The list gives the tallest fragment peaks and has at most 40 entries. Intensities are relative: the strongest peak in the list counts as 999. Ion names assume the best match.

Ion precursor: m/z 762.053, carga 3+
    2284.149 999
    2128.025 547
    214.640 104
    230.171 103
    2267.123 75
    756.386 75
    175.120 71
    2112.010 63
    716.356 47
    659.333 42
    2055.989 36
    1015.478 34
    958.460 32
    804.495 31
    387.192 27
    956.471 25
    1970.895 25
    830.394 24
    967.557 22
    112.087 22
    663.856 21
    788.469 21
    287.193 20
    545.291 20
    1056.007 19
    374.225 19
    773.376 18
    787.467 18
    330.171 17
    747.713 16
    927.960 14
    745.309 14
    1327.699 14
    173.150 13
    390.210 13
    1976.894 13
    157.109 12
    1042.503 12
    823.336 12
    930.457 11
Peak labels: 175.120 = y1 +R; 390.210 = y3 +SQ; 804.495 = y5 +GK[+229.1629]; 967.557 = y6 +Y; 663.856 = y10(2+); 756.386 = y12(2+) +GQ; 287.193 = b1 +[+229.1629]-G; 374.225 = b2 +S; 545.291 = b5 +GGG; 659.333 = b7 +GG; 716.356 = b8 +G; 773.376 = b9 +G; 830.394 = b10 +G; 958.460 = b11 +Q; 1015.478 = b12 +G; 157.109 = y1-H2O; 787.467 = y5-NH3; 930.457 = a11; 2284.149 = precursor; 112.087 = imm. R-NH3; 230.171 = intact tag
Rank 1: [+229.1629]-GSGGGGGGGGQGSTNYGK[+229.1629]SQR
P(correct): 0.99
Also possible: none found
Mods: a TMT 6/10/11-plex tag on the N-terminus and a TMT 6/10/11-plex tag on K18
Elemental formula: C86[13C]8H152N30[15N]2O34
Theoretical neutral mass: 2283.1358 Da
Matched intensity: 61%
Bond coverage: 13 of 20
From protein: Isoform 3 of Heterogeneous nuclear ribonucleoprotein A/B (HNRNPAB, Q99729-3)
Taxon: Homo sapiens
Stretches of unproven order: S13-N15, G17-K18, S19-Q20

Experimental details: The material is from Homo sapiens. Conditions of this sample: strain: iPSC line with NKX2-1 GFP and SFTPC tdTomato reporters; material: iPSC-derived alveolar epithelial type 2 cells; genotype: doxycycline-inducible KRAS G12D in AAVS1; extract: whole proteome; tmt mix: doxycycline vs vehicle. Digestion protease: trypsin. Instrument = Q Exactive HF-X. Multiply charged fragments may be listed at their singly charged m/z, since the data were charge-deconvoluted.